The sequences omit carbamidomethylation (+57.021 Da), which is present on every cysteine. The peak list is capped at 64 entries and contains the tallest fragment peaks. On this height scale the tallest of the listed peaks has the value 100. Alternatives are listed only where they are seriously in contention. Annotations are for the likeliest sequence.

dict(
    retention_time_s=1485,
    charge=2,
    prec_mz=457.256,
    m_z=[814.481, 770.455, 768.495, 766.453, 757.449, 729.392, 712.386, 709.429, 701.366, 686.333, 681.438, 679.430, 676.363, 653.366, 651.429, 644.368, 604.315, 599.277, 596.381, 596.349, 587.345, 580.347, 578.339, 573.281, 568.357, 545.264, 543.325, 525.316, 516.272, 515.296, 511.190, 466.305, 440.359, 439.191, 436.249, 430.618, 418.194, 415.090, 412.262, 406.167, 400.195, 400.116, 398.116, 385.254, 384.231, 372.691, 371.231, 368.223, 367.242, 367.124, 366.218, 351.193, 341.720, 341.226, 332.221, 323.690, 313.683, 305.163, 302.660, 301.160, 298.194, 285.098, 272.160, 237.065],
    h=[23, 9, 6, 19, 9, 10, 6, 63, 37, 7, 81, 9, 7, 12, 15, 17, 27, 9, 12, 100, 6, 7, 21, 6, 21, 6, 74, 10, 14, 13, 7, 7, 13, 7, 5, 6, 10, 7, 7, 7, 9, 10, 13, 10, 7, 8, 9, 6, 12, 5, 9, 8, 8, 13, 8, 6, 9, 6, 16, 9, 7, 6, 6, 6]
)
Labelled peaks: 573.281 [y6] | 729.392 [y7] | 341.226 [b3] | 412.262 [b4] | 596.349 [b6] | 709.429 [b7] | 766.453 [b8] | 578.339 [b6-H2O] | 681.438 [a7]
Match: AIRAPSIGE 99%
Calculated mass: 912.5029 Da
Explained intensity: 34%
Observed mass: 912.497 Da
Order not shown by the fragments: A1-I2, P5-S6

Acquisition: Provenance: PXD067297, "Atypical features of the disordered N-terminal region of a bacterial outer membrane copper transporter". Sampled organism(s): Caulobacter vibrioides NA1000. Sample conditions: strain: NA1000; medium: PYE. Enzyme: trypsin. The measurements were made on timsTOF Pro.